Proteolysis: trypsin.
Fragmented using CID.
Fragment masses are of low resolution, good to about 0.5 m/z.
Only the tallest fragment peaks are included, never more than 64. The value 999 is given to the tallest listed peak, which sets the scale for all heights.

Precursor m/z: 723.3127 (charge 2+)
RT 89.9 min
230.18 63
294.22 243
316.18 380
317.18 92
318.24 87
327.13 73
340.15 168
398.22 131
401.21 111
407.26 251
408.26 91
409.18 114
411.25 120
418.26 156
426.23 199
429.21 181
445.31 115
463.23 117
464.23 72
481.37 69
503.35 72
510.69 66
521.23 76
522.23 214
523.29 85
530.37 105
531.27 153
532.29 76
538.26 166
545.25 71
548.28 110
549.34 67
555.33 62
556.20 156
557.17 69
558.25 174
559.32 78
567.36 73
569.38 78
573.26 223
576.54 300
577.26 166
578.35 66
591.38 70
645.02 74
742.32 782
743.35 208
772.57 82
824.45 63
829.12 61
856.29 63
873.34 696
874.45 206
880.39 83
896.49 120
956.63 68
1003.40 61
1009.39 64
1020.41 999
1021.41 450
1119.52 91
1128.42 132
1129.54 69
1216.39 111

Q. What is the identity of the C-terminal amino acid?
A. Lysine (K)

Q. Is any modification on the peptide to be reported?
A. Affirmative: oxidation on M8.

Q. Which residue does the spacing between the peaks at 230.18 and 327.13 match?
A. Subtraction gives 96.95, which matches the residue mass of proline (P) (97.05).

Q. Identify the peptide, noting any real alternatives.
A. DNPVFMGM[+15.9949]GYGNK
Confidence in the match: secure, 99%
Close rivals: none close

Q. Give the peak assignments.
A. b2 = 230.18 | b3 = 327.13 | a4 = 398.22 | b4-NH3 = 409.18 | b4 = 426.23 | y4-H2O = 463.23 | y4 = 481.37 | y9²⁺ = 510.69 | y5-NH3 = 521.23 | y5 = 538.26 | a5 = 545.25 | b5-H2O = 555.33 | b5-NH3 = 556.20 | b5-NH3 iso1 = 557.17 | b5 = 573.26 | y7 = 742.32 | y8-NH3 = 856.29 | y8 = 873.34 | y8 iso1 = 874.45 | a8 = 880.39 | y9-NH3 = 1003.40 | y9 = 1020.41 | y9 iso1 = 1021.41 | y10 = 1119.52 | b10 = 1128.42 | b10 iso1 = 1129.54